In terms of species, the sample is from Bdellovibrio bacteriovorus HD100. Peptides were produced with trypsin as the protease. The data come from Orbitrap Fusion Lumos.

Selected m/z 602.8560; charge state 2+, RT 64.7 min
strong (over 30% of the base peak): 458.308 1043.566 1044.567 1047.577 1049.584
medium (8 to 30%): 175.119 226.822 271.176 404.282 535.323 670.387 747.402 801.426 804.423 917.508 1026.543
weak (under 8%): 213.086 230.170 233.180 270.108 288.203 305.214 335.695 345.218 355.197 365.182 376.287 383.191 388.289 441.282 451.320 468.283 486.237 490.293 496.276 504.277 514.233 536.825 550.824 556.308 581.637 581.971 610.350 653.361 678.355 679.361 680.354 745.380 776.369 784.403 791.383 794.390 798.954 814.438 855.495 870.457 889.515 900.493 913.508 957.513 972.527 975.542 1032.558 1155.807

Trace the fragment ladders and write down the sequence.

The neutral mass is 1203.697 Da for the 2+ precursor at m/z 602.8560.

The y ions, taken from the C-terminus, build up from water plus a proton (19.018):
y1 175.119: +156.101 = R
y2 288.203: +113.084 = L/I
y4 458.308: +170.105 = a gap that could be A + V, or G + L/I
y6 670.387: +212.079 = a gap that could be D + P
y7 801.426: +131.039 = M
The whole peptide (MH+) lies 403.28 above the last y ion, matching V with the terminal +304.21

b series (read from the N-terminus; start 1.007, a proton):
b1 404.282: +403.275 = V with the terminal +304.21
b2 535.323: +131.041 = M
b4 747.402: +212.079 = a gap that could be D + P
b5 804.423: +57.021 = G
b6 917.508: +113.085 = L/I
What is left from the last b ion to MH+ less water: 269.19 = a gap that could be L/I + R

So far the sequence reads (+304.21)-VM[gap 212.079]GLLR, with masses in place of the unread parts. L is written for L/I.

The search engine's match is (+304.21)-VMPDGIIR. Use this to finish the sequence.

212.079: PD, 212.080 by calculation
The whole peptide comes to 1203.697 Da, against 1203.697 measured.

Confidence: almost certain
Peak labels: 175.119: y1, 213.086: internal-PD, 270.108: internal-PDG, 271.176: y2-NH3, 288.203: y2, 305.214: tag ion, 335.695: y6++, 376.287: a1, 383.191: internal-PDGI, 404.282: b1, 441.282: y4-NH3, 458.308: y4, 496.276: internal-PDGII, 535.323: b2, 556.308: y5-NH3, 653.361: y6-NH3, 670.387: y6, 747.402: b4, 784.403: y7-NH3, 801.426: y7, 804.423: b5, 889.515: a6, 917.508: b6